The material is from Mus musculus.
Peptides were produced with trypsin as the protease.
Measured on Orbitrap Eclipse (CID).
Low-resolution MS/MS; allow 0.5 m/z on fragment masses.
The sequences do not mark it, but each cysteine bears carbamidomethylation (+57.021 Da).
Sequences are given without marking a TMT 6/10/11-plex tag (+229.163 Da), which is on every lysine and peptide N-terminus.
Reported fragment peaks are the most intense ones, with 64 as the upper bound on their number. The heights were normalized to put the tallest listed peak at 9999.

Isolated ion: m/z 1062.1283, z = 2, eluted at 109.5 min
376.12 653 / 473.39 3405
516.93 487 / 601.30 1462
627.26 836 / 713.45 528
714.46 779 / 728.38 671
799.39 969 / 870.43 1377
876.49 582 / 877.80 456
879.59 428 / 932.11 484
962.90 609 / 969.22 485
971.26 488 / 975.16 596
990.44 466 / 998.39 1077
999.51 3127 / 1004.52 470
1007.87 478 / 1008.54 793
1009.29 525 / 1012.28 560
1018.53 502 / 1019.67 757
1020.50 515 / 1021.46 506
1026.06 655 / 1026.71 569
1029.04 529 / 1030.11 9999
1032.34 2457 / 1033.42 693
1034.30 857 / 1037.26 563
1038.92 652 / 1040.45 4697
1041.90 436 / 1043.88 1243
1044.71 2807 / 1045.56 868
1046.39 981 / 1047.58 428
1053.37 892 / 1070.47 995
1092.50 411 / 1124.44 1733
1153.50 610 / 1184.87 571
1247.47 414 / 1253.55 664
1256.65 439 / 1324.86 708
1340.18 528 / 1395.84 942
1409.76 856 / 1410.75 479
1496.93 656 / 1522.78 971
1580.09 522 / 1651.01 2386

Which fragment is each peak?
y2	473.39
b9	999.51
b16	1651.01
y9	1124.44
y4	601.30
b8	870.43
b10	1070.47
b14	1522.78
b7	799.39
y12	1395.84
b13	1409.76
b5	627.26
y5	714.46
y11	1324.86
b6	728.38
y10	1253.55
y13	1496.93
y1	376.12
b13 isotope	1410.75

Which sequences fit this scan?
VAGGLTAAEAPEIIGAPK (confidence 0.99)

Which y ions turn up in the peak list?
y1, y2, y4, y5, y9, y10, y11, y12 and y13.

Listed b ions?
b5, b6, b7, b8, b9, b10, b13, b14 and b16.

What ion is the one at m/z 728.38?
Ion b6 is the peak at m/z 728.38: the first 6 residues (VAGGLT), charge 1+.